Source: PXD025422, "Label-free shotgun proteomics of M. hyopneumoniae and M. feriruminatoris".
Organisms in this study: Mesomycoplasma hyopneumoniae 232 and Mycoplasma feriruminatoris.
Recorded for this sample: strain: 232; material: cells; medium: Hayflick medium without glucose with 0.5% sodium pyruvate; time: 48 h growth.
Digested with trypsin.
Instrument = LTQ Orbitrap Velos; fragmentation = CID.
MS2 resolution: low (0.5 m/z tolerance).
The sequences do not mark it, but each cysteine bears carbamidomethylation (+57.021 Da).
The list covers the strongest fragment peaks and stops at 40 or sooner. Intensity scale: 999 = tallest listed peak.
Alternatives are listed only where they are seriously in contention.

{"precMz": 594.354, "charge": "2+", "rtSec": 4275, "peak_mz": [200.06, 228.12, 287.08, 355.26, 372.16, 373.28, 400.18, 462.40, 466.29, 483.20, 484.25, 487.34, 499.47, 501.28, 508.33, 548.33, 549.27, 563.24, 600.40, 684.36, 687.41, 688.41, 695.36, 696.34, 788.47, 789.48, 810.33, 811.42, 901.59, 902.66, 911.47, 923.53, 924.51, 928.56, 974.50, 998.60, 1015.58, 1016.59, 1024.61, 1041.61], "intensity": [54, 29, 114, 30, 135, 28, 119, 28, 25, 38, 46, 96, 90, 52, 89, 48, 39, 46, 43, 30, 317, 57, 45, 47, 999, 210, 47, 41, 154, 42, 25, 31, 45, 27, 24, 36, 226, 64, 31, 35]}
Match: TANITSLNLIK - 99%
Chemical formula: C52H94N14O17; Intensity explained: 85%; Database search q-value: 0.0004; Precursor neutral mass: 1186.693 Da; Order not shown by the fragments: T1-A2
Ion assignments: 373.28 y3, 487.34 y4, 600.40 y5, 687.41 y6, 788.47 y7, 901.59 y8, 1015.58 y9, 508.33 y9++, 287.08 b3, 400.18 b4, 501.28 b5, 928.56 b9, 1041.61 b10, 355.26 y3-H2O, 998.60 y9-NH3, 499.47 y9-H2O++, 483.20 b5-H2O, 484.25 b5-NH3, 684.36 b7-NH3, 911.47 b9-NH3, 1024.61 b10-NH3, 372.16 a4, 688.41 y6 13C, 789.48 y7 13C, 902.66 y8 13C, 1016.59 y9 13C